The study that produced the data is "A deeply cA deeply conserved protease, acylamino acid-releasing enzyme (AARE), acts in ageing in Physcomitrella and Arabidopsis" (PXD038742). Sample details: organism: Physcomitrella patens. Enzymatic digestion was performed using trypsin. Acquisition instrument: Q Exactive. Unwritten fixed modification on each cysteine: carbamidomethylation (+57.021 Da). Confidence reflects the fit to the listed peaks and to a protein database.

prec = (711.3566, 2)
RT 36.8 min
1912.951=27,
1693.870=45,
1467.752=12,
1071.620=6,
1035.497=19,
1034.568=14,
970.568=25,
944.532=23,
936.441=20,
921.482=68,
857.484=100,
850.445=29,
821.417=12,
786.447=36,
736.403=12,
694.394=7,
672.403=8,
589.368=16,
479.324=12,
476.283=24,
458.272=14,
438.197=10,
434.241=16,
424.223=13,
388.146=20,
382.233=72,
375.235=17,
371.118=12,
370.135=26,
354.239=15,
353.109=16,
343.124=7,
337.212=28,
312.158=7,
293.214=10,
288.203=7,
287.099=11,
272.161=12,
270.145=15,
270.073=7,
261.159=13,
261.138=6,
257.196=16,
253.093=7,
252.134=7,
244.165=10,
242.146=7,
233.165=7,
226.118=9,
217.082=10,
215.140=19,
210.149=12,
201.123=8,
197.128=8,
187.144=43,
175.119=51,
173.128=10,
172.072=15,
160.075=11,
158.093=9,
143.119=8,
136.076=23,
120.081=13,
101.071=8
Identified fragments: 175.12 -> y1 +R; 288.20 -> y2 +I; 375.24 -> y3 +S; 476.28 -> y4 +T; 589.37 -> y5 +I; 736.40 -> y6 +M[Oxidation]; 850.45 -> y7 +N; 921.48 -> y8 +A; 1034.57 -> y9 +I; 172.07 -> b2 +GN; 287.10 -> b3 +D; 388.15 -> b4 +T; 158.09 -> y1-17; 458.27 -> y4-18; 672.40 -> y6-64; 786.45 -> y7-64; 857.48 -> y8-64; 970.57 -> y9-64; 1071.62 -> y10-64; 270.07 -> b3-17; 370.14 -> b4-18; 371.12 -> b4-17
Peptide call: GNDTIANM[Oxidation]ITSIR 99%
Modified residues: oxidation on M8; Mass error: +0.4 ppm; Bonds covered: 11 of 12; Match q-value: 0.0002; Protein: Small ribosomal subunit protein uS8c (rps8, Q6YXL1)